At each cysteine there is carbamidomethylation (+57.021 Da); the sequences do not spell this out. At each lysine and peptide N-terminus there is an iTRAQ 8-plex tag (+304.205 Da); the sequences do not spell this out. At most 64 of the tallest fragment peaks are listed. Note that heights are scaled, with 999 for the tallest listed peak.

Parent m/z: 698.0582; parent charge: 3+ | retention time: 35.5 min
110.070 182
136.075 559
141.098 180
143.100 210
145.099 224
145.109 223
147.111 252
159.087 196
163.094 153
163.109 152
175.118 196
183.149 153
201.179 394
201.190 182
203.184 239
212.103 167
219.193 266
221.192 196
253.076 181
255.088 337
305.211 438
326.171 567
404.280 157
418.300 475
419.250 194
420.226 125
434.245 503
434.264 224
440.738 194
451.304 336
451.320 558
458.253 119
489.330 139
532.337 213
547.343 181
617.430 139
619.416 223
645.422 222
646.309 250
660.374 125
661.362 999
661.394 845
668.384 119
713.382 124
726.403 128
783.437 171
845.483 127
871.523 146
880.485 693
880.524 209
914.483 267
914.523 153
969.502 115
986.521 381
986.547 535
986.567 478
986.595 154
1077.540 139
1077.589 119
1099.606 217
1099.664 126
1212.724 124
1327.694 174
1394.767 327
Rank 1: ELNPIDIIPGGSMK
How sure: 99%
Elemental formula: C79[13C]14H158N22[15N]2O27S; Matched intensity: 28%; Cleavages seen: 9 of 13; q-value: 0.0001; Precursor neutral mass: 2091.153 Da
Explained peaks:
110.070 182 none
136.075 559 none
141.098 180 none
143.100 210 none
145.099 224 none
145.109 223 none
147.111 252 none
159.087 196 none
163.094 153 none
163.109 152 none
175.118 196 none
183.149 153 none
201.179 394 none
201.190 182 none
203.184 239 none
212.103 167 internal-PGG
219.193 266 none
221.192 196 none
253.076 181 none
255.088 337 none
305.211 438 none
326.171 567 internal-PID
404.280 157 none
418.300 475 none
419.250 194 none
420.226 125 none
434.245 503 none
434.264 224 b1
440.738 194 y6(2+)
451.304 336 none
451.320 558 y1
458.253 119 none
489.330 139 none
532.337 213 none
547.343 181 b2
617.430 139 none
619.416 223 none
645.422 222 none
646.309 250 none
660.374 125 none
661.362 999 none
661.394 845 b3
668.384 119 none
713.382 124 none
726.403 128 y4
783.437 171 y5
845.483 127 none
871.523 146 b5
880.485 693 y6
880.524 209 none
914.483 267 none
914.523 153 none
969.502 115 b6-NH3
986.521 381 none
986.547 535 b6
986.567 478 none
986.595 154 none
1077.540 139 none
1077.589 119 none
1099.606 217 none
1099.664 126 none
1212.724 124 b8
1327.694 174 none
1394.767 327 none

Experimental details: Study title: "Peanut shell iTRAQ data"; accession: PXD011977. The material is from Arachis hypogaea. Sample conditions: run type: fraction series; material: shell; extract: high-pH reversed-phase peptide fraction; itraq channels: mixed treatment conditions. Proteins were digested with trypsin. The instrument in this experiment was TripleTOF 5600.